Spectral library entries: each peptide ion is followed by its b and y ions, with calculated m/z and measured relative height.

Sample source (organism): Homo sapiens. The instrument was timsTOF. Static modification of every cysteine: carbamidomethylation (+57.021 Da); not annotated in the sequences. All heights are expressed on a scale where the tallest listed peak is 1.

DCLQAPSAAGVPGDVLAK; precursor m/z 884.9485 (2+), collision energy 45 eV
276.065 0.65 (b(2)), 389.149 0.55 (b(3)),
517.208 0.51 (b(4)), 588.245 0.83 (b(5)),
602.351 0.46 (y(6)), 699.404 1.00 (y(7)),
798.472 0.20 (y(8)), 855.493 0.50 (y(9)),
914.404 0.16 (b(9)), 926.531 0.31 (y(10)),
1070.494 0.41 (b(11)), 1181.652 0.45 (y(13)),
1252.690 0.18 (y(14))

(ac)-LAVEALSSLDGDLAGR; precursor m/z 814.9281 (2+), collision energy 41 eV
416.262 0.82 (y(4)), 455.250 0.62 (b(4)),
531.289 0.40 (y(5)), 588.310 0.75 (y(6)),
639.371 0.32 (b(6)), 703.337 1.00 (y(7)),
726.403 0.08 (b(7)), 813.435 0.31 (b(8)),
816.421 0.40 (y(8)), 903.453 0.99 (y(9)),
990.485 0.35 (y(10)), 1103.569 0.66 (y(11)),
1174.606 0.59 (y(12)), 1402.717 0.58 (y(14))

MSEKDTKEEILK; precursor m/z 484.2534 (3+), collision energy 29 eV
380.234 0.45 (y(6)(2+)), 430.758 0.37 (y(7)(2+)),
502.324 0.43 (y(4)), 539.740 1.00 (b(9)(2+)),
552.319 0.33 (y(9)(2+)), 591.244 0.39 (b(5)),
596.282 0.39 (b(10)(2+)), 616.840 0.44 (y(10)(2+)),
631.366 0.41 (y(5)), 660.356 0.29 (y(11)(2+)),
759.461 0.11 (y(6)), 860.509 0.21 (y(7)),
975.536 0.20 (y(8))

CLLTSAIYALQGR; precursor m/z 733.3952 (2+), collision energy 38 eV
274.122 0.51 (b(2)), 387.206 0.54 (b(3)),
473.283 0.27 (y(4)), 488.254 0.52 (b(4)),
544.320 1.00 (y(5)), 575.286 0.34 (b(5)),
646.323 0.16 (b(6)), 707.383 0.84 (y(6)),
759.407 0.21 (b(7)), 820.468 0.45 (y(7)),
891.505 0.14 (y(8)), 978.537 0.55 (y(9)),
1079.584 0.29 (y(10)), 1192.668 0.35 (y(11))